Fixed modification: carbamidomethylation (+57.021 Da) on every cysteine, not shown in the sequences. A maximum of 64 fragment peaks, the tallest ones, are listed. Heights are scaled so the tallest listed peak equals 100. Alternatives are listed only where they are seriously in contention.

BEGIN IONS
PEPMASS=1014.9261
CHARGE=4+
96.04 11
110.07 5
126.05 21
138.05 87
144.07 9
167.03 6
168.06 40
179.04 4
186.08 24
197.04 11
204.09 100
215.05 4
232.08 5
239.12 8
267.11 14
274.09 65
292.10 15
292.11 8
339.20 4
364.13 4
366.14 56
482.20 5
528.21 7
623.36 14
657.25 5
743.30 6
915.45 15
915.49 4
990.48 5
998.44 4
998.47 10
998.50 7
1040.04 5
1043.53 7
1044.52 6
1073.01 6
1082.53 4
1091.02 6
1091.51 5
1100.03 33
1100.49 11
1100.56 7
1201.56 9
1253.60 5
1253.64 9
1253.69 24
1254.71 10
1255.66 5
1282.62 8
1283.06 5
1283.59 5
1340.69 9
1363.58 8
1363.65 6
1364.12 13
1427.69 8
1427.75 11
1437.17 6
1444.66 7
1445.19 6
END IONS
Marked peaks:
- 623.36: y5
- 915.45: y7
- 1043.53: y8
- 1253.64: y10
- 1340.69: y11
- 267.11: b2
- 482.20: b4
- 743.30: b7
- 364.13: b3-NH3
- 239.12: a2
- 138.05: oxonium HexNAc fragment
- 144.07: oxonium HexNAc fragment
- 168.06: oxonium HexNAc-2H2O
- 186.08: oxonium HexNAc-H2O
- 204.09: oxonium HexNAc
- 366.14: oxonium HexHexNAc
- 998.47: Y0 2+
- 1100.03: Y1 2+
- 1201.56: Y2 2+
- 1363.58: Y4 2+
- 110.07: H immonium
Sequence: HENTSSSPIQYEFSLTR carrying about 2061 Da of N-glycan of unsettled composition
Estimated confidence: 90%
Runners-up: none close
Neutral mass: 4055.675 Da

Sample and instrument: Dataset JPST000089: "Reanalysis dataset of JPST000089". Organism of origin: Homo sapiens. Experimental condition: strain: TIG-120; material: dermal fibroblast cells. The digesting enzyme was trypsin. Acquisition was done on TripleTOF 5600.